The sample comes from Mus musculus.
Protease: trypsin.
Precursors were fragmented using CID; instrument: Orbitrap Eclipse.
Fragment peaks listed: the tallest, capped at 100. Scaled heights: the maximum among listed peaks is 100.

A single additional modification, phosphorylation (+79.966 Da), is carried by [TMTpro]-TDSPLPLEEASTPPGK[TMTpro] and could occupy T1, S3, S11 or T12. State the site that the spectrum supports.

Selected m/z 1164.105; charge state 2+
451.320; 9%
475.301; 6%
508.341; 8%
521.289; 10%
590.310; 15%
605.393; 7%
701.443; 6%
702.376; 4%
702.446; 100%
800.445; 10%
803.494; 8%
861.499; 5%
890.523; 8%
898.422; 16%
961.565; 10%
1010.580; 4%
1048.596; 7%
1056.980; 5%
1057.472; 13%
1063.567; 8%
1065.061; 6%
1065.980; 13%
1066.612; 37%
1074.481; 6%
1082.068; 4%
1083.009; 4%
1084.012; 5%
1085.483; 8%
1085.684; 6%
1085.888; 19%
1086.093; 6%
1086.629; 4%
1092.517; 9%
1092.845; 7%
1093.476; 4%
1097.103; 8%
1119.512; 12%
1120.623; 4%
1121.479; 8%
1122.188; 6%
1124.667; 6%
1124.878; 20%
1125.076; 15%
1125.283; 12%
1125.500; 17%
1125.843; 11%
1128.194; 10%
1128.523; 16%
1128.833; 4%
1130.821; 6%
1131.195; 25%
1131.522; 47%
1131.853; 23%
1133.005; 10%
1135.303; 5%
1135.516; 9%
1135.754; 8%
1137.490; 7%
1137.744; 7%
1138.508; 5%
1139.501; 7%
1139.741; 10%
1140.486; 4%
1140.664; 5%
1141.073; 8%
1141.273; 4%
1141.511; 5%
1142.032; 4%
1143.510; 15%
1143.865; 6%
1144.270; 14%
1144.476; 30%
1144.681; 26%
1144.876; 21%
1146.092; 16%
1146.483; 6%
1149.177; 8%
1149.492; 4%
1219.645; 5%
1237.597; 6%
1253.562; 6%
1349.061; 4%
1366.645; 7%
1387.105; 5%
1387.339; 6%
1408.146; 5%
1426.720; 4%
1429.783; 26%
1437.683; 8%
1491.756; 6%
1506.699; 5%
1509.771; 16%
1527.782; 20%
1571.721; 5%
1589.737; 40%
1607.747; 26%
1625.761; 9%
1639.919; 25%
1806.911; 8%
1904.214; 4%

The modification sits at S3, so the peptide is [TMTpro]-TDS[Phospho]PLPLEEASTPPGK[TMTpro]. The evidence from b2 at 521.289 and y14 at 1806.911 fits S3 and not T1. S3 fits b5 at 898.422, y11 at 1429.783 and y13 at 1639.919; the alternative, S11, fails to. Localization to S3 is in line with b5 at 898.422, y11 at 1429.783 and y13 at 1639.919; localization to T12 is not.

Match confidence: 98%
Annotation:
y1: 451.320
y2: 508.341
b2: 521.289
b3-H3PO4: 590.310
y3: 605.393
y4: 702.446
b5-H3PO4: 800.445
y5: 803.494
y6: 890.523
b5: 898.422
y7: 961.565
b7-H3PO4: 1010.580
y9: 1219.645
b8: 1237.597
b9: 1366.645
y11: 1429.783
b10: 1437.683
b11-H2O: 1506.699
b12-H3PO4: 1527.782
b12-H2O: 1607.747
b12: 1625.761
y13: 1639.919
y14: 1806.911